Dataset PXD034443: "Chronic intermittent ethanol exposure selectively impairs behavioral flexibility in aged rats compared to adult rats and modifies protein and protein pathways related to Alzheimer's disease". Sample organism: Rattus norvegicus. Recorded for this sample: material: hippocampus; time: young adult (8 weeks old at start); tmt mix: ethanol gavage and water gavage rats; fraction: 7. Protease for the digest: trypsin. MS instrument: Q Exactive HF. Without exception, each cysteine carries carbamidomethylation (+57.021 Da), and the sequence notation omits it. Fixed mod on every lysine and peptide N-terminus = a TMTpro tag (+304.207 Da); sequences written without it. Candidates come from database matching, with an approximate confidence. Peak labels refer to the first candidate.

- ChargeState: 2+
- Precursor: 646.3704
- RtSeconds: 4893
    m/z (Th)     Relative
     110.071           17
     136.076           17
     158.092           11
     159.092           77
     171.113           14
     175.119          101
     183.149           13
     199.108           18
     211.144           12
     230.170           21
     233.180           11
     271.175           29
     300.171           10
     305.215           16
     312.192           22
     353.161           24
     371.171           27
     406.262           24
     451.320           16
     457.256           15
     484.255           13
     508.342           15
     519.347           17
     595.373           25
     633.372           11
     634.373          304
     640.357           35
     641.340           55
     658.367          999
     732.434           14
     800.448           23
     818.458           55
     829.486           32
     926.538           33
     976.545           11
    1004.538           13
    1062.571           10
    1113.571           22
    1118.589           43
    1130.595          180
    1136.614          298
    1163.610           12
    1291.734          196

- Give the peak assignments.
  * 175.12 = y1+
* 658.37 = y5+
* 406.26 = b1+
* 519.35 = b2+
* 634.37 = b3+
* 818.46 = b5+
* 1004.54 = b6+
* 158.09 = y1-NH3+
* 271.18 = y2-NH3+
* 457.26 = y3-NH3+
* 640.36 = y5-H2O+
* 641.34 = y5-NH3+
* 800.45 = b5-H2O+
* 976.55 = a6+
* 1291.73 = prec+
* 300.17 = internal WL
* 353.16 = internal PSW-H2O
* 371.17 = internal PSW
* 484.26 = internal PSWL
* 159.09 = imm. W
* 305.22 = whole tag

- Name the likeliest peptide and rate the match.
  TLDPSWLR
Chance of being right: 99%

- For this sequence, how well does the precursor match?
  The error is +0.4 ppm relative to the theoretical m/z of 646.3701.

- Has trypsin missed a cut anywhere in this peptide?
  No site was missed.

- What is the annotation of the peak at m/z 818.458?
  That's b5+ at m/z 818.458, in other words the first 5 residues (TLDPS), charge 1+.

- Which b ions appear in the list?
  b1, b2, b3, b5 and b6.